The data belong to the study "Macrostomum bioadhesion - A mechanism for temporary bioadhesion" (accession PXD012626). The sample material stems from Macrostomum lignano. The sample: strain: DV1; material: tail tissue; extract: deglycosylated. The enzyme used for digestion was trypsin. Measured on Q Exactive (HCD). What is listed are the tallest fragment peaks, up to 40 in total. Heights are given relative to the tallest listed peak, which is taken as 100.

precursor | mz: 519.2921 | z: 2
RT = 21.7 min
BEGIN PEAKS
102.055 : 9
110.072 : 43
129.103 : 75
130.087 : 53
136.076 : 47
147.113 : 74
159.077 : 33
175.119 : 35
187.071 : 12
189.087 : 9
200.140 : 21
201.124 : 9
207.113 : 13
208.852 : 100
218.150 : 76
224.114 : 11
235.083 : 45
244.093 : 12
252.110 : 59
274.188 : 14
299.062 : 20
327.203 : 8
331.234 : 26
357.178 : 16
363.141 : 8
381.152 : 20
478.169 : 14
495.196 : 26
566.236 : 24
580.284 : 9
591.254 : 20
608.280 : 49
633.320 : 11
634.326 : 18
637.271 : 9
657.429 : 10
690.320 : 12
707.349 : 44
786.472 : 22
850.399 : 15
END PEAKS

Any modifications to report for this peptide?
No, none.

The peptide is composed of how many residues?
Number of residues: 9.

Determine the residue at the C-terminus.
Lysine (K).

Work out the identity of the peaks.
y1	147.113
y2	218.150
y3	331.234
y6	657.429
y7	786.472
b2	252.110
b3	381.152
b4	495.196
b5	608.280
b6	707.349
y1-H2O	129.103
y1-NH3	130.087
y2-H2O	200.140
y2-NH3	201.124
b2-NH3	235.083
b3-H2O	363.141
b4-NH3	478.169
b5-NH3	591.254
b6-NH3	690.320
a2	224.114
a5	580.284
int EN	244.093
int NIV	327.203
int ENI	357.178
E immonium	102.055
H immonium	110.072

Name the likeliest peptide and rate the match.
NHENIVIAK
Confidence in the match: 0.99

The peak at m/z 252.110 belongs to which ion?
m/z 252.110 is identified as b2, representing the first 2 residues (NH), charge 1+.

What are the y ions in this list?
y1, y2, y3, y6 and y7.

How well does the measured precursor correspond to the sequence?
Compared with the calculated m/z (519.2905), the error amounts to +3.0 ppm.